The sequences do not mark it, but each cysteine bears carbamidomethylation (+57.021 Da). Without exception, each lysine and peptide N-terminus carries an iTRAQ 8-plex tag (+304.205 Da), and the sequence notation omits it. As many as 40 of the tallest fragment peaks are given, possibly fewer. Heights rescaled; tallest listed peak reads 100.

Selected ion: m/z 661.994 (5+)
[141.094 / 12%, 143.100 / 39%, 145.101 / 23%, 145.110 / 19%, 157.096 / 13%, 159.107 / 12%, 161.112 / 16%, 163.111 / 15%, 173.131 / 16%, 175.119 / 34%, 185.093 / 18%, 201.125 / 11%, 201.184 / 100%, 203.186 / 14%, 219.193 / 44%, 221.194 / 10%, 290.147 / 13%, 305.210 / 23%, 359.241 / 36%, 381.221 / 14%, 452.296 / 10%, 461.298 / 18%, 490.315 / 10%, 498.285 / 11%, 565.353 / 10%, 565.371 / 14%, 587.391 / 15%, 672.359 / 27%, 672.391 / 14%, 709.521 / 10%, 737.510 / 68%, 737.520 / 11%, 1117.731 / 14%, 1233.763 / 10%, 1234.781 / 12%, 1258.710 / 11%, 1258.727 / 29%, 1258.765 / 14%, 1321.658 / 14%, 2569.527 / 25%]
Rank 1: KPSITVVQGPKPGKPTDLAR
Confidence: 90%
Modifications: only the fixed ones
Chemical formula: C121[13C]28H257N39[15N]4O39
Monoisotopic mass: 3305.0270 Da
Backbone bonds with an ion: 7 of 19
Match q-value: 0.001
Measured neutral mass: 3304.934 Da
Order not fixed by the main ion series: P2-S3, I4-V6, V7-K11, P12-K14, P15-D17, L18-A19
What each peak is: 175.119 [y1]; 305.210 [tag ion]; 359.241 [y3]; 452.296 [b3-H2O²⁺]; 461.298 [b3²⁺]; 498.285 [internal PSITV]; 672.359 [y6]; 709.521 [a1]; 737.510 [b1]; 1117.731 [b5-H2O]; 1234.781 [b6]; 1258.727 [y9]; 2569.527 [y19]

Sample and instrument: This one is from Arachis hypogaea. Cleavage enzyme: trypsin. Instrument for these spectra: TripleTOF 5600.